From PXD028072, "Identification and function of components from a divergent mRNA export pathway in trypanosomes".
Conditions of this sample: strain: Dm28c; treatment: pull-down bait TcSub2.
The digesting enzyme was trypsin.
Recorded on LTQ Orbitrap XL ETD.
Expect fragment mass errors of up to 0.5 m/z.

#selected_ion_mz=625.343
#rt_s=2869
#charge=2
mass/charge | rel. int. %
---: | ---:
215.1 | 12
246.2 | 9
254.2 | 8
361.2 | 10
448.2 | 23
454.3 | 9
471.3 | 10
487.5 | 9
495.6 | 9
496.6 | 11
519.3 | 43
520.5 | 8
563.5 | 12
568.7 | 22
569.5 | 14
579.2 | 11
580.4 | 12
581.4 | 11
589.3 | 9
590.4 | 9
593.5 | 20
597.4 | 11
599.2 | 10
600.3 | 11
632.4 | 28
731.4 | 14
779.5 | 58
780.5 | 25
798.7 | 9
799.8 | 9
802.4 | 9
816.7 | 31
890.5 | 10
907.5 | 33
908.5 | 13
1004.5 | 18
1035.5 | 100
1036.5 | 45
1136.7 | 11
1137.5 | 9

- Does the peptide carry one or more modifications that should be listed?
  No reportable modification.

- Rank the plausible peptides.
  ITGAQFLASDVK
Probability: 99%

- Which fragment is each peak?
  1035.5: y10
779.5: y7
1036.5: y10 M+1
519.3: y5
907.5: y8
632.4: y6
780.5: y7 M+1
448.2: y4
568.7: y11²⁺
1004.5: b10
731.4: b7
908.5: y8 M+1
215.1: b2
1136.7: y11
600.3: b6-H2O
890.5: y8-NH3
471.3: b5
361.2: y3
802.4: b8
246.2: y2
454.3: b5-NH3 or y8²⁺
1137.5: y11 M+1
520.5: y5 M+1
254.2: b3-H2O

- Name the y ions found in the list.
  y2, y3, y4, y5, y6, y7, y8, y10 and y11.

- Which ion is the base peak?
  The ion y10 gives the peak at m/z 1035.5; it corresponds to the last 10 residues (GAQFLASDVK), charge 1+.

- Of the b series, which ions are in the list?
  b2, b5, b7, b8 and b10.